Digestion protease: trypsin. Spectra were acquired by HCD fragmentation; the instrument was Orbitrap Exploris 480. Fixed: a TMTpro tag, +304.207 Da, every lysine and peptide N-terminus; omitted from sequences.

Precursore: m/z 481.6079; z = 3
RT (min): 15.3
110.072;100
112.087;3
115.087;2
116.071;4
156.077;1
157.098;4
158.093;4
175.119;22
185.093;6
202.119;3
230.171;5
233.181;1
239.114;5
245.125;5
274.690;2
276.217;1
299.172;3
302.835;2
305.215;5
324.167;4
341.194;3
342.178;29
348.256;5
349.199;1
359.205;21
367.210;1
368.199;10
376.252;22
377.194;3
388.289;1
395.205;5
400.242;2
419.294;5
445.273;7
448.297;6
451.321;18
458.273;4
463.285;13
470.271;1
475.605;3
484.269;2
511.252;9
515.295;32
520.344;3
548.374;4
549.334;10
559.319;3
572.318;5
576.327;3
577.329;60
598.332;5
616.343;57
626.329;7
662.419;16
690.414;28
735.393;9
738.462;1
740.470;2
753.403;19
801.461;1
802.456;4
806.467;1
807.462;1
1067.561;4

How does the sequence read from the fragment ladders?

Precursor at m/z 481.6079 and 3+, hence neutral mass 1441.802 Da.

y series, read from the C-terminus, starting from water plus a proton (19.018):
y1 175.119: +156.101 = R
y3 359.205: +184.086 = a gap, perhaps P + S
y4 458.273: +99.068 = V
y5 515.295: +57.022 = G
y6 616.343: +101.048 = T
y7 753.403: +137.060 = H
y? 1067.561: +314.158 = a stretch of undetermined residues
Last y ion to whole peptide (MH+): 375.25 = A with the terminal +304.21

b series, N-terminal residue first, counted from a proton (1.007):
b1 376.252: +375.245 = A with the terminal +304.21
b2 463.285: +87.033 = S
b3 577.329: +114.044 = N
b4 690.414: +113.085 = L/I

Combined: ASNLHTGV[gap 184.086]R. These steps give only the mass of each gap. Each L may be isoleucine.

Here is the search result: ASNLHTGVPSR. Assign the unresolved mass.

PS accounts for the 184.086 gap (calc. 184.085).
Total: 1441.796 Da calculated, 1441.802 Da from the precursor.

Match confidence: 0.99
Ion assignments: 110.072 -> imm. H, 577.329 -> b3, 616.343 -> y6, 515.295 -> y5, 342.178 -> y3-NH3, 690.414 -> b4, 376.252 -> b1, 175.119 -> y1, 359.205 -> y3, 753.403 -> y7, 662.419 -> a4, 463.285 -> b2, 368.199 -> y7-H2O++, 549.334 -> a3, 735.393 -> y7-H2O, 445.273 -> b2-H2O, 185.093 -> internal PS, 395.205 -> internal HTGV, 239.114 -> internal HT, 598.332 -> y6-H2O, 245.125 -> y2-NH3, 348.256 -> a1, 305.215 -> intact tag, 157.098 -> internal GV, 458.273 -> y4, 1067.561 -> y10, 158.093 -> y1-NH3, 559.319 -> b3-H2O, 112.087 -> imm. R-NH3, 341.194 -> y3-H2O, 475.605 -> prec-H2O+++, 484.269 -> b7-H2O++